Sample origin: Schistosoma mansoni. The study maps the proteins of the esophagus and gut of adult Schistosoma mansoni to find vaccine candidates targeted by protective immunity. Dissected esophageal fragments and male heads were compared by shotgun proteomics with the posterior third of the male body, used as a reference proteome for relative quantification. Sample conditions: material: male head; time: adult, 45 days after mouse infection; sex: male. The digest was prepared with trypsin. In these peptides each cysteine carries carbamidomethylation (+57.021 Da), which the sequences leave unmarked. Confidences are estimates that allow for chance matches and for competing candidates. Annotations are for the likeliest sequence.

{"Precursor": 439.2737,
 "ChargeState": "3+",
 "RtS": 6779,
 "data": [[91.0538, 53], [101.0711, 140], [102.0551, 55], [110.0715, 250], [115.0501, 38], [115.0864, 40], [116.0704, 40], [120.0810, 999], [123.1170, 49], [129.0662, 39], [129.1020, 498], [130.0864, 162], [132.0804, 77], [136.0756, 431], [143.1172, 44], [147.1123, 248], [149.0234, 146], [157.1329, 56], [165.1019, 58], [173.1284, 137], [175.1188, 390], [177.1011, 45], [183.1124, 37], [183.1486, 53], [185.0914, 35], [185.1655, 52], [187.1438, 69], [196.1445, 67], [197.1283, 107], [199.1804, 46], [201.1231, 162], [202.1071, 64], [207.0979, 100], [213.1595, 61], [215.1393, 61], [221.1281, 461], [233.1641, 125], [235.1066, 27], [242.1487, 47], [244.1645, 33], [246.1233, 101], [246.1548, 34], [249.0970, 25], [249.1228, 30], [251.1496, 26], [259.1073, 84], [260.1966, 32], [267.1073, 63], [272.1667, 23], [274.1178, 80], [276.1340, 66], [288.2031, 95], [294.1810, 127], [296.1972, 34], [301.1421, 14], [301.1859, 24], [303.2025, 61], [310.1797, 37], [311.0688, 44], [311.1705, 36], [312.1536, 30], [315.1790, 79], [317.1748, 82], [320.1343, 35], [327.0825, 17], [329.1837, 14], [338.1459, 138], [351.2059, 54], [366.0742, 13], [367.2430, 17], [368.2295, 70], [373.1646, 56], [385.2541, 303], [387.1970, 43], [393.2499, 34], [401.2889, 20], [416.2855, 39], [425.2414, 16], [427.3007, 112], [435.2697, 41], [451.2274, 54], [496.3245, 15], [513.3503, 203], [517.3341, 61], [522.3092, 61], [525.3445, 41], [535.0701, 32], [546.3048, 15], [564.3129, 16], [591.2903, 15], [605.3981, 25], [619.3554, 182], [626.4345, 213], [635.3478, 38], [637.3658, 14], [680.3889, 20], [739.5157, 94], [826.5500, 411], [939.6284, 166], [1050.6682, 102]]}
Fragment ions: {"immonium Q": 101.0711, "immonium F": 120.0810, "y1": 175.1188, "a2": 221.1281, "b2": 249.1228, "y2": 288.2031, "int(QLS-18)": 311.1705, "int(QLS)": 329.1837, "y3-18": 367.2430, "y3-17": 368.2295, "y3": 385.2541, "y4-17": 496.3245, "y4": 513.3503, "y9-18^2": 525.3445, "y5": 626.4345, "y6": 739.5157, "y7": 826.5500, "y8": 939.6284, "y9-17": 1050.6682}
Rank 1: TFQLSLLKPIR, 0.99
Mods: none
Molecular formula: C62H106N16O15
Precursor error: -2.3 ppm
Bonds covered: 9 of 10
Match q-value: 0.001
From protein: HTH La-type RNA-binding domain-containing protein (A0A3Q0KF80)
Position in protein: 165-175
Specificity: one end was not made by the enzyme